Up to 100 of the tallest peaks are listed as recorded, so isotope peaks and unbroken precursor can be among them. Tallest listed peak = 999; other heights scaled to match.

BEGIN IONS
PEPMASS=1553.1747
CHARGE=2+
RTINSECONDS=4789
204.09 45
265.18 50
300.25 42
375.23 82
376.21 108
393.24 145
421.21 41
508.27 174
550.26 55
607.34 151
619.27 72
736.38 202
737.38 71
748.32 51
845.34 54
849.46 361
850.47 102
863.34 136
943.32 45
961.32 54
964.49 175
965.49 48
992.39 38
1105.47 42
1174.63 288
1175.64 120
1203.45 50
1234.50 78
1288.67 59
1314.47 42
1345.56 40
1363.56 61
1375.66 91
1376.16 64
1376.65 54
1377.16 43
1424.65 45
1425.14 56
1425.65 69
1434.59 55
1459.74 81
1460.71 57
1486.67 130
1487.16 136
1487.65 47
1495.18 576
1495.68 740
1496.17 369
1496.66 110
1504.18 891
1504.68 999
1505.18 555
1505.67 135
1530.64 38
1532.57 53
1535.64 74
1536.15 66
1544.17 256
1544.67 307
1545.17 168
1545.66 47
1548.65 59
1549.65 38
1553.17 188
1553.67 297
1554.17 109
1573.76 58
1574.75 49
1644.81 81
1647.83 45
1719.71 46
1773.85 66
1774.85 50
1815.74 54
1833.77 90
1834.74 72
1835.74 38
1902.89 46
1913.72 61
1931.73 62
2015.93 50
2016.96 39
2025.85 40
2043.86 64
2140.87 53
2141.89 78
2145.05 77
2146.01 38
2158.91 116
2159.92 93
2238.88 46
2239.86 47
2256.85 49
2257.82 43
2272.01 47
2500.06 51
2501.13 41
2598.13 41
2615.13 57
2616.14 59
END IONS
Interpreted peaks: 265.18 -> y2, 375.23 -> y3-H2O, 376.21 -> y3-NH3, 393.24 -> y3, 421.21 -> b3, 508.27 -> y4, 550.26 -> b4, 607.34 -> y5, 619.27 -> b5-H3PO4, 736.38 -> y6, 737.38 -> y6 isotope, 748.32 -> b6-H3PO4, 849.46 -> y7, 850.47 -> y7 isotope, 863.34 -> b7-H3PO4, 943.32 -> b7-H2O, 961.32 -> b7, 964.49 -> y8, 965.49 -> y8 isotope, 992.39 -> b8-H3PO4, 1105.47 -> b9-H3PO4, 1174.63 -> y10, 1175.64 -> y10 isotope, 1203.45 -> b9, 1234.50 -> b10-H3PO4, 1288.67 -> y11, 1314.47 -> b10-H2O, 1363.56 -> b11-H3PO4, 1434.59 -> b12-H3PO4, 1459.74 -> y13, 1504.18 -> p-H3PO4++, 1504.68 -> p-H3PO4++ isotope, 1505.18 -> p-H3PO4++ 2nd isotope, 1532.57 -> b12, 1544.17 -> p-H2O++, 1544.67 -> p-H2O++ isotope, 1545.17 -> p-H2O++ 2nd isotope, 1545.66 -> p-H2O++ 3rd isotope, 1548.65 -> b13-H3PO4, 1549.65 -> b13-H3PO4 isotope, 1553.17 -> p++, 1553.67 -> p++ isotope, 1554.17 -> p++ 2nd isotope, 1573.76 -> y14, 1644.81 -> y15, 1719.71 -> b15-H3PO4, 1773.85 -> y16, 1774.85 -> y16 isotope, 1833.77 -> b16-H3PO4, 1902.89 -> y17, 1913.72 -> b16-H2O, 1931.73 -> b16, 2043.86 -> b18-H3PO4, 2141.89 -> b18, 2145.05 -> y19, 2158.91 -> b19-H3PO4, 2159.92 -> b19-H3PO4 isotope, 2238.88 -> b19-H2O, 2272.01 -> b20-H3PO4, 2615.13 -> b23-H3PO4, 2616.14 -> b23-H3PO4 isotope
Likeliest peptide: ER[Label:13C(6)]EES[Phospho]EDELEEANGNNPIDIEVDQNK[Label:2H(4)] (confidence 99%)
Mods: a heavy SILAC label on R2, phosphorylation on S5 and a SILAC label on K26
Chemical formula: C115[13C]6H188[2H]4N35O58P
Calculated mass: 3104.3340 Da
Explained intensity: 68%
Taxon: Homo sapiens
Observed mass: 3104.335 Da
Order not fixed by the main ion series: E1-E3, S5-D7, E8-L9, G14-N15, P17-I18, N25-K26

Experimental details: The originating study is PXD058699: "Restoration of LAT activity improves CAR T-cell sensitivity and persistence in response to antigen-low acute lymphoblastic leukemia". The sample derives from Homo sapiens. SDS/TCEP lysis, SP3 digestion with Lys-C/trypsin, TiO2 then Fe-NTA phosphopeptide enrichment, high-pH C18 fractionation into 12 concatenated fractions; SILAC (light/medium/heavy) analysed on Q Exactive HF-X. Sample details: strain: Jurkat (CD22BBz CAR clone) co-incubated with NALM6; material: cells; time: 15 min co-incubation; extract: phosphopeptides (TiO2 and Fe-NTA enrichment); fraction: high pH fraction 5. Peptides were generated by digestion with trypsin. Fragmentation: HCD; instrument: Q Exactive HF-X.